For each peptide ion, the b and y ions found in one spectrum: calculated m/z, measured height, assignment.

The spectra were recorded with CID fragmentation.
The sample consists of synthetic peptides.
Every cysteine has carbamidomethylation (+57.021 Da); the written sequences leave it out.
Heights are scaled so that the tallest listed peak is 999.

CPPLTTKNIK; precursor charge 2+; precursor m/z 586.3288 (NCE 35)
[258.09, 103] "b2";
[260.20, 12] "y2";
[302.19, 13] "y5(2+)";
[352.72, 16] "y6(2+)";
[355.14, 54] "b3";
[374.24, 91] "y3";
[409.26, 14] "y7(2+)";
[457.79, 999] "y8(2+)";
[468.23, 160] "b4";
[502.33, 48] "y4";
[506.31, 277] "y9(2+)";
[513.28, 98] "b9(2+)";
[569.28, 484] "b5";
[603.38, 84] "y5";
[670.32, 19] "b6";
[704.43, 357] "y6";
[798.42, 51] "b7";
[817.51, 96] "y7";
[912.46, 19] "b8";
[914.57, 828] "y8";
[1011.62, 9] "y9";
[1025.54, 159] "b9"

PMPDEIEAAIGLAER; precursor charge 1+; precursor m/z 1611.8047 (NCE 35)
[488.28, 15] "y4";
[545.30, 52] "y5";
[570.22, 23] "b5";
[658.39, 67] "y6";
[683.31, 48] "b6";
[729.43, 72] "y7";
[800.46, 586] "y8";
[812.35, 70] "b7";
[883.39, 61] "b8";
[929.51, 32] "y9";
[954.42, 114] "b9";
[1042.59, 266] "y10";
[1067.51, 69] "b10";
[1124.53, 34] "b11";
[1171.63, 999] "y11";
[1237.61, 50] "b12";
[1286.66, 26] "y12";
[1308.65, 9] "b13";
[1383.71, 130] "y13";
[1437.69, 24] "b14"

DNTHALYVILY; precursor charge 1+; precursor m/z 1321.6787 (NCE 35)
[408.25, 1] "y3";
[468.18, 22] "b4";
[507.32, 1] "y4";
[539.22, 99] "b5";
[652.30, 185] "b6";
[670.38, 1] "y5";
[783.47, 3] "y6";
[815.37, 382] "b7";
[854.50, 4] "y7";
[914.44, 728] "b8";
[991.56, 15] "y8";
[1027.52, 999] "b9";
[1092.61, 5] "y9";
[1140.60, 955] "b10";
[1206.65, 18] "y10"

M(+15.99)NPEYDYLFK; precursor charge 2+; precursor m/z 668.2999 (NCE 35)
[262.09, 230] "b2";
[294.18, 33] "y2";
[343.18, 1] "y5(2+)";
[359.14, 8] "b3";
[407.27, 23] "y3";
[488.18, 28] "b4";
[489.23, 6] "y7(2+)";
[537.76, 160] "y8(2+)";
[570.33, 76] "y4";
[594.78, 9] "y9(2+)";
[651.24, 35] "b5";
[685.36, 63] "y5";
[766.27, 42] "b6";
[848.42, 114] "y6";
[929.33, 15] "b7";
[977.46, 45] "y7";
[1042.42, 27] "b8";
[1074.51, 999] "y8";
[1188.56, 15] "y9";
[1189.49, 37] "b9"

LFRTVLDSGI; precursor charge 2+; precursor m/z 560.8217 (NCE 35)
[189.12, 170] "y2";
[261.16, 56] "b2";
[276.16, 237] "y3";
[309.19, 1] "b5(2+)";
[365.73, 4] "b6(2+)";
[391.18, 312] "y4";
[417.26, 229] "b3";
[423.25, 39] "b7(2+)";
[466.76, 156] "b8(2+)";
[495.27, 591] "b9(2+)";
[504.27, 340] "y5";
[504.28, 340] "y9(2+)";
[518.31, 54] "b4";
[603.33, 33] "y6";
[617.38, 526] "b5";
[704.38, 136] "y7";
[730.46, 999] "b6";
[845.49, 664] "b7";
[860.48, 181] "y8";
[932.52, 436] "b8";
[989.54, 447] "b9";
[1007.55, 49] "y9"

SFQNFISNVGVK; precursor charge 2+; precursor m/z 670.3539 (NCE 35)
[235.11, 43] "b2";
[246.18, 54] "y2";
[302.18, 9] "y6(2+)";
[303.20, 229] "y3";
[363.17, 70] "b3";
[402.27, 90] "y4";
[432.25, 19] "y8(2+)";
[477.21, 99] "b4";
[489.27, 17] "y9(2+)";
[516.31, 246] "y5";
[553.30, 559] "y10(2+)";
[603.35, 999] "y6";
[624.28, 466] "b5";
[626.84, 82] "y11(2+)";
[716.43, 938] "y7";
[737.36, 251] "b6";
[824.39, 69] "b7";
[863.50, 296] "y8";
[938.44, 38] "b8";
[977.54, 434] "y9";
[1037.51, 199] "b9";
[1094.53, 59] "b10";
[1105.60, 96] "y10";
[1193.59, 179] "b11";
[1252.67, 1] "y11"

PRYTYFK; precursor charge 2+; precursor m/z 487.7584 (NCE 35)
[147.11, 86] "y1";
[254.16, 55] "b2";
[259.64, 9] "b4(2+)";
[294.18, 164] "y2";
[341.17, 34] "b5(2+)";
[361.18, 1] "y5(2+)";
[414.71, 17] "b6(2+)";
[417.22, 24] "b3";
[439.23, 37] "y6(2+)";
[457.24, 52] "y3";
[518.27, 64] "b4";
[558.29, 11] "y4";
[681.34, 558] "b5";
[721.36, 92] "y5";
[828.40, 999] "b6";
[877.46, 8] "y6"

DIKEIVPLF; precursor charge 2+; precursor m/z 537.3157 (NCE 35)
[166.09, 49] "y1";
[229.12, 17] "b2";
[243.63, 1] "b4(2+)";
[279.17, 15] "y2";
[349.71, 1] "b6(2+)";
[357.21, 5] "b3";
[376.22, 919] "y3";
[398.23, 100] "b7(2+)";
[423.26, 1] "y7(2+)";
[454.78, 114] "b8(2+)";
[475.29, 222] "y4";
[479.80, 4] "y8(2+)";
[486.26, 7] "b4";
[588.38, 6] "y5";
[599.34, 243] "b5";
[698.41, 999] "b6";
[717.42, 8] "y6";
[795.46, 14] "b7";
[845.51, 68] "y7";
[908.55, 189] "b8"

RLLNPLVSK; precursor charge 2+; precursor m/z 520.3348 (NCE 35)
[147.11, 10] "y1";
[223.65, 1] "y4(2+)";
[234.14, 415] "y2";
[249.16, 5] "b4(2+)";
[270.19, 8] "b2";
[272.18, 1] "y5(2+)";
[297.69, 144] "b5(2+)";
[329.20, 1] "y6(2+)";
[333.21, 158] "y3";
[354.23, 126] "b6(2+)";
[383.28, 27] "b3";
[403.77, 60] "b7(2+)";
[442.28, 1] "y8(2+)";
[446.30, 21] "y4";
[447.28, 55] "b8(2+)";
[497.32, 540] "b4";
[543.35, 97] "y5";
[594.37, 21] "b5";
[657.39, 18] "y6";
[707.46, 519] "b6";
[770.48, 16] "y7";
[806.52, 999] "b7";
[883.56, 34] "y8";
[893.56, 210] "b8"